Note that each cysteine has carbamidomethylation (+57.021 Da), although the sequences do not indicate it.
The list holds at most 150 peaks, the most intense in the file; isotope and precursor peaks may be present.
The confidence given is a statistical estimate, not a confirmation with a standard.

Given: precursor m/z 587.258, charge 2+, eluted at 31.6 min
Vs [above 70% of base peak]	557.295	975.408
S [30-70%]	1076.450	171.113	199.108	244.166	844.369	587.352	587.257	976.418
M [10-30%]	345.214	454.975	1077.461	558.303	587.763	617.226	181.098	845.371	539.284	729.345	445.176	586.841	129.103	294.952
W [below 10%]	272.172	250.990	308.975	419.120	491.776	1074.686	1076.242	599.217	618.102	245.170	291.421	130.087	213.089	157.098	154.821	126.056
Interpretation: PTMDGDPDTPK
Posterior probability: 99%
Backbone bonds with an ion: 7 of 10; From protein: Cathelicidin antimicrobial peptide (CAMP, P49913); Location: 65-75; Observed mass: 1172.501 Da
What each peak is: y1-H2O (129.103), y1-NH3 (130.087), a2 (171.113), b2-H2O (181.098), b2 (199.108), internal DP (213.089), y2 (244.166), y2 isotope (245.170), y3 (345.214), internal MDGD (419.120), b4 (445.176), y5-H2O (539.284), y5 (557.295), y5 isotope (558.303), parent++ (587.257), parent++ isotope (587.763), b6-H2O (599.217), b6 (617.226), y7 (729.345), y8 (844.369), y8 isotope (845.371), y9 (975.408), y9 isotope (976.418), y10 (1076.450), y10 isotope (1077.461)

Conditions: The sample was obtained from Homo sapiens. The peptides result from digestion with trypsin. Fragmentation type: HCD.